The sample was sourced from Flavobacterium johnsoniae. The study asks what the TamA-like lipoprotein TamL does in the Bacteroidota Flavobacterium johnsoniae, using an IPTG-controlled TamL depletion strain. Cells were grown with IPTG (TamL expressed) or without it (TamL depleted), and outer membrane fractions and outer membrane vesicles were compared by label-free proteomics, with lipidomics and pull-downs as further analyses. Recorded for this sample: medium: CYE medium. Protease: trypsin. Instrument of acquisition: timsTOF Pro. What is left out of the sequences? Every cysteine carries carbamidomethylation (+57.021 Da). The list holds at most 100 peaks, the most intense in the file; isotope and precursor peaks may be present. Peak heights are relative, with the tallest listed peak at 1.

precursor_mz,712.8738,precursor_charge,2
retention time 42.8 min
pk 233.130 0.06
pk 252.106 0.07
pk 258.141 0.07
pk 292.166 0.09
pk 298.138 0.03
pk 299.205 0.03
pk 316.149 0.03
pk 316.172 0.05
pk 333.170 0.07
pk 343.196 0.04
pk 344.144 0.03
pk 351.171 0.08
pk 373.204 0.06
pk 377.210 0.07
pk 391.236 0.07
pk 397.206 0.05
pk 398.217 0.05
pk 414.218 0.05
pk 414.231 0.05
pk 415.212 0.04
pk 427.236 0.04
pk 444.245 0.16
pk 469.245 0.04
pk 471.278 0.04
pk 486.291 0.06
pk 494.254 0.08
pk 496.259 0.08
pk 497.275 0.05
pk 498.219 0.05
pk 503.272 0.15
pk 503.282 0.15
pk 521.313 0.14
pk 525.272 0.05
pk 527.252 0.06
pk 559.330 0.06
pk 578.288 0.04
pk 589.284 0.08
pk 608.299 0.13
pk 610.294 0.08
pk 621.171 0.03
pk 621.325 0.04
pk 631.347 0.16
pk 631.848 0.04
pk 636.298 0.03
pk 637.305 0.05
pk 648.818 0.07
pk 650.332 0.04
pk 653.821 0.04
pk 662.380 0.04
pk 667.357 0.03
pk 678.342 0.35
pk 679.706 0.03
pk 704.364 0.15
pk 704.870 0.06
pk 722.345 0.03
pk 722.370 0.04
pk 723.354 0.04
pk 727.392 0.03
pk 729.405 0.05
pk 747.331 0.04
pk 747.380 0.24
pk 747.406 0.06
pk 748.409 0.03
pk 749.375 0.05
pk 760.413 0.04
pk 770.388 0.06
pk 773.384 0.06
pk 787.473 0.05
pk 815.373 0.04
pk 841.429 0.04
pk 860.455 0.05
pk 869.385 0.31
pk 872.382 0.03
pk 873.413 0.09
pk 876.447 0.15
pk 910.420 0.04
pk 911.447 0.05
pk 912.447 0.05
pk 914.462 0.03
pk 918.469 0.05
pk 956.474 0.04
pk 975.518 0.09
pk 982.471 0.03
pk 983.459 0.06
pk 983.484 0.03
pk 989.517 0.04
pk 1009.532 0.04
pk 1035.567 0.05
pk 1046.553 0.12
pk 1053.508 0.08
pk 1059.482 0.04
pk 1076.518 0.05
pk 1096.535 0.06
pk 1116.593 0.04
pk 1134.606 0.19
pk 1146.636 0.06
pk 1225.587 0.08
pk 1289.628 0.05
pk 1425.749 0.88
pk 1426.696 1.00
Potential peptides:
1. YKSAVEPFLENK (very high, 99%)
PTMs: none; Calculated monoisotopic mass: 1423.7347 Da; Mass error: -1.2 ppm; Explained intensity: 17%; Bond coverage: 8 of 11; Neutral mass: 1423.733 Da
Peak assignments:
292.166	b(2)
503.282	y(4)
631.347	y(11)++
631.848	y(11)++ isotope
678.342	b(6)
704.364	prec-NH3++
704.870	prec-NH3++ isotope
747.406	y(6)
748.409	y(6) isotope
876.447	y(7)
975.518	y(8)
1035.567	b(9)
1046.553	y(9)
Another precursor seems to contribute: TASLAIM(ox)NNPSYK (2+, m/z 713.35): y(3) 397.206, b(5) 444.245, y(6) 722.345, y(7) 869.385, y(8) 982.471, y(9) 1053.508